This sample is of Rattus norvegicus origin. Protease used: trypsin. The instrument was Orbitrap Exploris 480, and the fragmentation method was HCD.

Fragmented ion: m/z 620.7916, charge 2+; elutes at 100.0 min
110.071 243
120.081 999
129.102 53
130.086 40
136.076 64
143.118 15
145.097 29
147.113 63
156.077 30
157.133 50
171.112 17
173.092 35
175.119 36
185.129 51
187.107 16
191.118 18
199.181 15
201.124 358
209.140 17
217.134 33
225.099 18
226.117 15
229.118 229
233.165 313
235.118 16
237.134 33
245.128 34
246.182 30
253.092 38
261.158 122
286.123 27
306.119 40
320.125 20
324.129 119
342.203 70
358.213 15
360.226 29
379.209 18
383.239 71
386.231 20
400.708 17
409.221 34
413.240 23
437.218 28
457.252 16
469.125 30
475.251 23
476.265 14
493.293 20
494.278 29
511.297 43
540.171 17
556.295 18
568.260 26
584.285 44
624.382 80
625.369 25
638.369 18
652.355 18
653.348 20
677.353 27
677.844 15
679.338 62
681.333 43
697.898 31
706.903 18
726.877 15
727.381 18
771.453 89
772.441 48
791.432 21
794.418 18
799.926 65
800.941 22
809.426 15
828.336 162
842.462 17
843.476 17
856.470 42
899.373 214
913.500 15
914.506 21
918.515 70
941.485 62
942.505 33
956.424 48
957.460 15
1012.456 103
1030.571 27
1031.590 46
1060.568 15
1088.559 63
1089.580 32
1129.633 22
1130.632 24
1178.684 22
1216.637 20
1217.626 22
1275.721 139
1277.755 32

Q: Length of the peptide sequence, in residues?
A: Peptide length = 11 residues.

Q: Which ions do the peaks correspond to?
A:
147.113 y1 +K
261.158 y2 +N
360.226 y3 +V
475.251 y4 +D
679.338 y6 +GF
828.336 y7 +C[Methylthio]
899.373 y8 +A
1012.456 y9 +I
229.118 b2 +DI
342.203 b3 +I
413.240 b4 +A
129.102 y1-H2O
130.086 y1-NH3
201.124 a2
157.133 int. IA-CO
185.129 int. IA
320.125 int. GFD
469.125 int. C[Methylthio]GFD
120.081 imm F

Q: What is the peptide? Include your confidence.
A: DIIAC[Methylthio]GFDVNK
Probability correct: 0.99